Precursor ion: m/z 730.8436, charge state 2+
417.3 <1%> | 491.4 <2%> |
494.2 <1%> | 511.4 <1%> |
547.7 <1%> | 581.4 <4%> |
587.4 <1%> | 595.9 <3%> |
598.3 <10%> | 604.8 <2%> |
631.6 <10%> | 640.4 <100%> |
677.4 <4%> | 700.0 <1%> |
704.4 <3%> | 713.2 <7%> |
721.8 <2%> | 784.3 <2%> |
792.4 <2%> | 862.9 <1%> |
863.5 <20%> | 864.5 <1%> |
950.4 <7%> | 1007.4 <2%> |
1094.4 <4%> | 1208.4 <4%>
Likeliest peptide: [TMTpro]-WDAWSGSNAY
Certainty: near certain, 99%
Modified residues: a TMTpro tag on the N-terminus | Molecular formula: C61[13C]7H90N14[15N]2O20 | Theoretical neutral mass: 1459.6693 Da | Matched intensity: 28% | Backbone bonds with an ion: 6 of 9 | Protein match: Beta-crystallin A1 (Cryba1, P02525) | Residues: 79-88 | Protein's organism: Mus musculus | Precursor neutral mass: 1459.673 Da | Peptide ends: one end was not made by the enzyme
Marked peaks: 581.4 -> y6-NH3; 598.3 -> y6; 677.4 -> b3; 863.5 -> b4; 864.5 -> b4 13C; 950.4 -> b5; 1007.4 -> b6; 1094.4 -> b7; 1208.4 -> b8

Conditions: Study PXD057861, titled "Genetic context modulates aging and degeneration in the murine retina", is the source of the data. The sample was prepared from Mus musculus. Sample conditions: material: retina; mixed conditions: nine mouse strains at 4, 12 and 18 months, both sexes, plus pooled carrier channel. The digest was prepared with trypsin. Data were collected with CID fragmentation on Orbitrap Eclipse. Expect fragment mass errors of up to 0.5 m/z.